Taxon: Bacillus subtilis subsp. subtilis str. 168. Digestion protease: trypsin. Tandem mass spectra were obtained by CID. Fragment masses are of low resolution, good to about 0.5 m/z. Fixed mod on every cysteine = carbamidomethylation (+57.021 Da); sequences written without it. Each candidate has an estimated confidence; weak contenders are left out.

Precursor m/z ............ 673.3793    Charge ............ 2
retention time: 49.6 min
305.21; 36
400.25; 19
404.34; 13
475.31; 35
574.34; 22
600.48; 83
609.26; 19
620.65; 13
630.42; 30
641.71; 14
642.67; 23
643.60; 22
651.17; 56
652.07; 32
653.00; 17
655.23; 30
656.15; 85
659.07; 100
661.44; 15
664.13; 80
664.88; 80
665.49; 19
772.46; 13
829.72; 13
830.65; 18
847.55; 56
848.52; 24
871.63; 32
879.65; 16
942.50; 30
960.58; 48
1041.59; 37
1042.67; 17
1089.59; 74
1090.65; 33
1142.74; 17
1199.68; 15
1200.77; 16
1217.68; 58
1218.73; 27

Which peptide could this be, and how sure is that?
- KQEICIVAVTGK | very high

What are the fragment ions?
600.48 = b11^2+ or y11-H2O^2+, 664.13 = prec-H2O^2+, 1089.59 = y10, 1217.68 = y11, 847.55 = y8, 960.58 = y9, 1041.59 = b9, 305.21 = y3, 475.31 = y5, 1090.65 = y10 iso1, 871.63 = b7, 942.50 = b8, 1218.73 = y11 iso1, 848.52 = y8 iso1, 574.34 = y6, 609.26 = y11^2+, 1142.74 = b10, 1042.67 = b9 iso1, 1199.68 = b11, 772.46 = b6, 404.34 = y4

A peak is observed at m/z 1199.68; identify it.
The signal at m/z 1199.68 is annotated b11: the first 11 residues (KQEICIVAVTG), charge 1+.

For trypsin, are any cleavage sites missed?
Yes, 1: after K1.

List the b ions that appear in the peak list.
b6, b7, b8, b9, b10 and b11.

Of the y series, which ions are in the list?
y3, y4, y5, y6, y8, y9, y10 and y11.